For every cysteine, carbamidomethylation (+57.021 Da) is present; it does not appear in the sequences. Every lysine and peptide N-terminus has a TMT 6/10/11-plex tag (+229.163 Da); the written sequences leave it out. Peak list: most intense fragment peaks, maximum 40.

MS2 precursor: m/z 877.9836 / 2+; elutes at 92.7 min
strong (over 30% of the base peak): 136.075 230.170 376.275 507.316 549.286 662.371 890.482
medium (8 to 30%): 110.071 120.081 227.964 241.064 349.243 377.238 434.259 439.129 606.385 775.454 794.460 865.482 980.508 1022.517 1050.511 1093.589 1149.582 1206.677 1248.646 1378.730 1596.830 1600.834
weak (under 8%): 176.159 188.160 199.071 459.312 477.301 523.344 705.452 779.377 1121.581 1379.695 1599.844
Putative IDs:
  FGDIIDCVVMK: 0.99
Molecular formula: C73[13C]8H133N15[15N]2O21S2
Bonds covered: 10 of 10
Order taken from the database: none
Ion assignments:
- imm. F, 120.081
- intact tag, 230.170
- a1, 349.243
- y1, 376.275
- b1, 377.238
- b2, 434.259
- y2, 507.316
- b3, 549.286
- y3, 606.385
- b4, 662.371
- y4, 705.452
- b5, 775.454
- y5, 865.482
- b6, 890.482
- y6, 980.508
- a7, 1022.517
- b7, 1050.511
- y7, 1093.589
- a8, 1121.581
- b8, 1149.582
- y8, 1206.677
- b9, 1248.646
- y10, 1378.730
- b10, 1379.695

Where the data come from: Organism of origin: Drosophila melanogaster. The sample: material: embryos; time: 18-24 h after egg laying; extract: anti-HA immunoprecipitation; mixed conditions: BRWD3-HA IP and Oregon-R control IP, 3 replicates each. For digestion, trypsin was used. Instrument: Orbitrap Fusion (fragmentation by HCD).